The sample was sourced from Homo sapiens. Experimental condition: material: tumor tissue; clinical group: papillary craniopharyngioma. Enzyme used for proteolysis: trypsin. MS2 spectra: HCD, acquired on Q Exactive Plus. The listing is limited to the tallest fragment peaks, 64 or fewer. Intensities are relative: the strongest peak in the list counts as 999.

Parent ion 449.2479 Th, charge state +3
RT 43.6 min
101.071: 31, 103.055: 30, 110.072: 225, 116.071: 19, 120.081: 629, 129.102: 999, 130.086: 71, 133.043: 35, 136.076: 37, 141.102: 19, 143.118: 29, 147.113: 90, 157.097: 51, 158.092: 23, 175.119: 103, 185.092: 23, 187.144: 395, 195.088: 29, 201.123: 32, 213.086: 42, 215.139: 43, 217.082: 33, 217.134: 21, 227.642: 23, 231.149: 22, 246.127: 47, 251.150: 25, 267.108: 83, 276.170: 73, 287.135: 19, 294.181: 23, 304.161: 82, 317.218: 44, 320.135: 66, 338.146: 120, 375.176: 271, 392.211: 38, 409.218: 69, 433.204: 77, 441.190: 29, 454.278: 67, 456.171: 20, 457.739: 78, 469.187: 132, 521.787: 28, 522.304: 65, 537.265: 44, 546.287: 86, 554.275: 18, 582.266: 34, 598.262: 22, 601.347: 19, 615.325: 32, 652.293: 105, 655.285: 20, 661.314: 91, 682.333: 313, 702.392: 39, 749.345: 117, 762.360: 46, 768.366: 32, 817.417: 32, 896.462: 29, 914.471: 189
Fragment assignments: 147.113 -> y_1 +K; 317.218 -> y_3 +GL; 454.278 -> y_4 +H; 227.642 -> y_4++; 601.347 -> y_5 +F; 702.392 -> y_6 +T; 817.417 -> y_7 +D; 409.218 -> y_7++; 914.471 -> y_8 +P; 457.739 -> y_8++; 521.787 -> y_9++ +K; 157.097 -> b_2 +GV; 304.161 -> b_3 +F; 130.086 -> y_1-NH3; 896.462 -> y_8-H2O; 129.102 -> a_2; 276.170 -> a_3; 185.092 -> internal PD-CO; 195.088 -> internal HG; 213.086 -> internal PD; 217.082 -> internal DT; 598.262 -> internal PDTFH; 655.285 -> internal PDTFHG; 110.072 -> immonium H; 120.081 -> immonium F
ID: GVFKPDTFHGLK (0.99)
Formula: C64H96N16O16
Matched intensity: 52%
From protein: Prolargin (PRELP, P51888)
Observed mass: 1344.722 Da
Peptide ends: one end was not made by the enzyme
Order not fixed by the main ion series: G1-V2, G10-L11